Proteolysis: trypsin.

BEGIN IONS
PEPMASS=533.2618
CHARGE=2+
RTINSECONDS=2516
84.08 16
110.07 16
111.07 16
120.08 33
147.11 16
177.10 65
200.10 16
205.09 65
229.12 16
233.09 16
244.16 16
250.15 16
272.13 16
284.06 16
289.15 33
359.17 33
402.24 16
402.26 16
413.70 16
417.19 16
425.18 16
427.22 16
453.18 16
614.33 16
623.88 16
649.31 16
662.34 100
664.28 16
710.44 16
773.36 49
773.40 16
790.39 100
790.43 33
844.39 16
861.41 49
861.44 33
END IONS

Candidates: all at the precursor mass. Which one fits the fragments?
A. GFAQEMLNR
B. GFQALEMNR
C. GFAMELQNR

Final answer: A, GFAQEMLNR. Matched b and y ion counts: 6 for A, 3 for B and 4 for C.

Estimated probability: 90%
Matched peaks: y3 +LNR 402.24; y5 +EM 662.34; y6 +Q 790.39; y7 +A 861.41; b2 +GF 205.09; b6 664.28; y6-17 773.36; y7-17 844.39; a2 177.10; MLN internal 359.17; imm F 120.08